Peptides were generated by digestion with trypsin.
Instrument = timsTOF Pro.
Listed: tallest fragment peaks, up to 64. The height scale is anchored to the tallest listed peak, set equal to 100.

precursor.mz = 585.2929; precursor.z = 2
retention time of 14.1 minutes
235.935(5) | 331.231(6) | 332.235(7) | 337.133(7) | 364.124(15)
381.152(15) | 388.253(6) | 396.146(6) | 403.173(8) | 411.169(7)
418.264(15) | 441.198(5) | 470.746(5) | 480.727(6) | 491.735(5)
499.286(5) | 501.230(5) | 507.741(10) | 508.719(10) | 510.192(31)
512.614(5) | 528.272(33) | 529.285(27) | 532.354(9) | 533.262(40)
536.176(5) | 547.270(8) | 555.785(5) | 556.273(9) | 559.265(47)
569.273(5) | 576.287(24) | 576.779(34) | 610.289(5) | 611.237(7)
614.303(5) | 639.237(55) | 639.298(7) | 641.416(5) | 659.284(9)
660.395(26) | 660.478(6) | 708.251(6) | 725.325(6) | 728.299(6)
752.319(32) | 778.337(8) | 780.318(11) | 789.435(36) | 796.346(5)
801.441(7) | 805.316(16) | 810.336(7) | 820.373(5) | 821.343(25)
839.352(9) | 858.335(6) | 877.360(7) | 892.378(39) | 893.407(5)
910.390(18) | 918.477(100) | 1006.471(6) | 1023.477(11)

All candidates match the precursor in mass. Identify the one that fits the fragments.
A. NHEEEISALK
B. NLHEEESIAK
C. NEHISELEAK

A, which is NHEEEISALK.

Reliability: 99%
Identified fragments: y8 at 918.48, b5 at 639.24, b8-H2O at 892.38, y7 at 789.44, precursor-NH3++ at 576.78, y9++ at 528.27, b6 at 752.32, b4 at 510.19, y6 at 660.40, b7-H2O at 821.34, precursor-H2O++ at 576.29, b8 at 910.39, b3-NH3 at 364.12, y4 at 418.26, b3 at 381.15, b9 at 1023.48, b7 at 839.35, y3 at 331.23